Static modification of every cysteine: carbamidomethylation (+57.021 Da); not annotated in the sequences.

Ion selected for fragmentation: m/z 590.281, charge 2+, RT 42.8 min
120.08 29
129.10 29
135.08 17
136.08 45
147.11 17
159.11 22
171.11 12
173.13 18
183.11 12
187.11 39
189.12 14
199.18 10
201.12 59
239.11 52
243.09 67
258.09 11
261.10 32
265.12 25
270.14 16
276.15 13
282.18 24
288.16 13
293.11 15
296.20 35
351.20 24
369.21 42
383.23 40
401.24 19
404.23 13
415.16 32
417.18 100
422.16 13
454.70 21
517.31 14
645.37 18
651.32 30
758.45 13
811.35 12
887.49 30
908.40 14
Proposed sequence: LGTPCPEFMK (prob. 99%)
Formula: C52H82N12O15S2
Theoretical neutral mass: 1178.5464 Da
Bonds covered: 5 of 9
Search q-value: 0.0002
Cleavage: one end was not made by the enzyme
Order not fixed by the main ion series: L1-G2, P6-M9
Labelled peaks:
120.08 29 immonium F
129.10 29 y1-H2O
135.08 17 n/a
136.08 45 n/a
147.11 17 y1
159.11 22 n/a
171.11 12 b2
173.13 18 n/a
183.11 12 n/a
187.11 39 n/a
189.12 14 n/a
199.18 10 n/a
201.12 59 n/a
239.11 52 n/a
243.09 67 n/a
258.09 11 n/a
261.10 32 n/a
265.12 25 n/a
270.14 16 n/a
276.15 13 n/a
282.18 24 n/a
288.16 13 n/a
293.11 15 n/a
296.20 35 n/a
351.20 24 b4-H2O
369.21 42 b4
383.23 40 n/a
401.24 19 n/a
404.23 13 n/a
415.16 32 n/a
417.18 100 n/a
422.16 13 n/a
454.70 21 y7++
517.31 14 n/a
645.37 18 n/a
651.32 30 y5
758.45 13 n/a
811.35 12 y6
887.49 30 n/a
908.40 14 y7

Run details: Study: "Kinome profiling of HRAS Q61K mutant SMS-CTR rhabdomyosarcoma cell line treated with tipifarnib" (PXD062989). organism=Homo sapiens. Experimental condition: strain: SMS-CTR; material: rhabdomyosarcoma cell line; genotype: HRAS Q61K mutant; extract: multiplexed kinase inhibitor bead enrichment. Proteolysis was carried out with trypsin. Precursors were fragmented using HCD; instrument: Q Exactive HF.